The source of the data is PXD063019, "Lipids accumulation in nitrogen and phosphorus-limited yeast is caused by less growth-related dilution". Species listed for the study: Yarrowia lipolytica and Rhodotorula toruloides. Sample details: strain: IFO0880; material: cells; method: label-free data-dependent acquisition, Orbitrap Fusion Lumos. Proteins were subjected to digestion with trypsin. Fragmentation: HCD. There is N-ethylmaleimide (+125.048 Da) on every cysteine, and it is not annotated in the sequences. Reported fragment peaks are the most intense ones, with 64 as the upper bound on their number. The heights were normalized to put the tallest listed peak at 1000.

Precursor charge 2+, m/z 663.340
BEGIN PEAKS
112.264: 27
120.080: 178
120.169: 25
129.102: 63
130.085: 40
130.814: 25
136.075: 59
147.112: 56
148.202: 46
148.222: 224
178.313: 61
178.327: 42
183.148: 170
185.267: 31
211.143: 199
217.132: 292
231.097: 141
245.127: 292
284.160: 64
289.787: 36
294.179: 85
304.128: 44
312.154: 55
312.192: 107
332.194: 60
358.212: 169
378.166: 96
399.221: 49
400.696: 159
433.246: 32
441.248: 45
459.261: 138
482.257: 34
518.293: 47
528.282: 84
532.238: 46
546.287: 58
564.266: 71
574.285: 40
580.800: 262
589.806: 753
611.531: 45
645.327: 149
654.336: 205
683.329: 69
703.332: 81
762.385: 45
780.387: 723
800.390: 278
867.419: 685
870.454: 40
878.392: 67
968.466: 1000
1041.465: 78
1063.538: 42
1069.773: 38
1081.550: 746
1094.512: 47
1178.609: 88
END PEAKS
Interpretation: FPLTSPSYTGGAK
ID confidence: 0.99
Calculated mass: 1324.6663 Da; Explained intensity: 77%; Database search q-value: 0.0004; Neutral mass: 1324.665 Da
Peak assignments: immonium F at 120.08; y1-H2O at 129.10; y1-NH3 at 130.09; immonium Y at 136.08; y1 at 147.11; internal-PL-CO at 183.15; internal-PL at 211.14; a2 at 217.13; b2 at 245.13; internal-PLT-H2O at 294.18; internal-PLT at 312.19; y4 at 332.19; b3 at 358.21; internal-PLTS at 399.22; y5 at 433.25; b4-H2O at 441.25; b4 at 459.26; a5 at 518.29; b5-H2O at 528.28; b5 at 546.29; y12-H2O^2 at 580.80; y12^2 at 589.81; p-H2O^2 at 654.34; y7 at 683.33; y8-H2O at 762.39; y8 at 780.39; y9 at 867.42; y10 at 968.47; y11-H2O at 1063.54; y11 at 1081.55; y12 at 1178.61